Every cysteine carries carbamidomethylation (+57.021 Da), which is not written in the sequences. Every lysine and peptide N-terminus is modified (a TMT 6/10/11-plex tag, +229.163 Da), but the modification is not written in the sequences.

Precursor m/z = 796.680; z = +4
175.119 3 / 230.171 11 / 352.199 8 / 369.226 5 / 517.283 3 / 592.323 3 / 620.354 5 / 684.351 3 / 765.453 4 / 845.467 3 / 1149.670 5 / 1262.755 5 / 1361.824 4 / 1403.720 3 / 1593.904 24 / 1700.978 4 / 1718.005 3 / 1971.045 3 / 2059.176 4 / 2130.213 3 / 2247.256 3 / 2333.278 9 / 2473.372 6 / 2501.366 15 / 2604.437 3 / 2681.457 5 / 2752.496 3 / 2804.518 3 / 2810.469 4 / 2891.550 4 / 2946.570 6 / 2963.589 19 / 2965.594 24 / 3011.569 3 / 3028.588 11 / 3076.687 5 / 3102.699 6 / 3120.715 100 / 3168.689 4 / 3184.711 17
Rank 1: SAEAFGKIVAERPGTNSTGPAPM[+15.9949]APPR
Chance of being right: 0.90
Calculated mass: 3182.6912 Da
Backbone bonds with an ion: 8 of 26
Protein match: Transcription intermediary factor 1-beta (TRIM28, Q13263)
Residues: 401-427
Measured neutral mass: 3182.691 Da
Residues whose order the peaks leave open: S1-E3, A4-K7, A10-R12, P13-A21, P22-A24
Ion assignments: 175.12 = y1, 369.23 = y3, 684.35 = y6, 517.28 = b3, 1149.67 = b7, 1262.76 = b8, 1361.82 = b9, 1718.01 = b12, 352.20 = y3-NH3, 620.35 = y6-CH4SO, 845.47 = y9-CH4SO, 1971.05 = y20-CH4SO, 1700.98 = b12-NH3, 230.17 = intact tag

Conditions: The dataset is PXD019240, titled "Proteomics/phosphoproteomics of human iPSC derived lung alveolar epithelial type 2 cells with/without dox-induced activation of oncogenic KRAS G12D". Sample from Homo sapiens. The sample: strain: iPSC line with NKX2-1 GFP and SFTPC tdTomato reporters; material: iPSC-derived alveolar epithelial type 2 cells; genotype: doxycycline-inducible KRAS G12D in AAVS1; extract: whole proteome; tmt mix: doxycycline vs vehicle. The enzyme used for digestion was trypsin. The measurements were made on Q Exactive HF-X. Multiply charged fragments may be listed at their singly charged m/z, since the data were charge-deconvoluted.